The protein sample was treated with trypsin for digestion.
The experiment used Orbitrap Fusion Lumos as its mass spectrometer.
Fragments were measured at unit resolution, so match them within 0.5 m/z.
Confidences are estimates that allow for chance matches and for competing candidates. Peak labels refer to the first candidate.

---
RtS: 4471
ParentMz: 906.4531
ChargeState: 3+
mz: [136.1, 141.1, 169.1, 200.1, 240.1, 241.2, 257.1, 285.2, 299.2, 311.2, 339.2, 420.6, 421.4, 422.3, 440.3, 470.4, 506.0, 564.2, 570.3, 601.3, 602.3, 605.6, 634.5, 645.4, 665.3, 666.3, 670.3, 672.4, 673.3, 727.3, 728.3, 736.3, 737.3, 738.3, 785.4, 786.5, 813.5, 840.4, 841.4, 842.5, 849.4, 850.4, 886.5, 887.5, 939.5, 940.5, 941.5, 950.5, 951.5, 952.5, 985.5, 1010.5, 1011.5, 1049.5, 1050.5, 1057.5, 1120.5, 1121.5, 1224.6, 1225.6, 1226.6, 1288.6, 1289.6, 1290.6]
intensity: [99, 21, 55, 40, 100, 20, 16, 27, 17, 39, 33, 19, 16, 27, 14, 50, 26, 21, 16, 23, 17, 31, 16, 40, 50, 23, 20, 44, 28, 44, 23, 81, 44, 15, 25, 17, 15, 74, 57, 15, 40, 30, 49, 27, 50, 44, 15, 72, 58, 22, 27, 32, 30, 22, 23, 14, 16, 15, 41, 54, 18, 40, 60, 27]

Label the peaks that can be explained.
  564.2 y5
  665.3 y6
  736.3 y7
  849.4 y8
  950.5 y9
  1049.5 y10
  1120.5 y11
  1288.6 y13
  285.2 b2
  670.3 b6
  727.3 b7
  840.4 b8
  420.6 b8^2
  470.4 b9^2
  1010.5 b10
  506.0 b10^2
  605.6 b12^2
  257.1 a2
  939.5 b9 or y19^2
  136.1 imm Y
  666.3 y6 iso1
  728.3 b7 iso1
  737.3 y7 iso1

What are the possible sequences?
1. FHANEAGIVAQAGYPAAVTIATNM(ox)AGR (prob. 0.99)

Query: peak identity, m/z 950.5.
At m/z 950.5: y9, corresponding to the last 9 residues (TIATNMAGR), charge 1+.

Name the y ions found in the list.
y5, y6, y7, y8, y9, y10, y11 and y13.

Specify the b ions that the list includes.
b2, b6, b7, b8, b9, b10 and b12.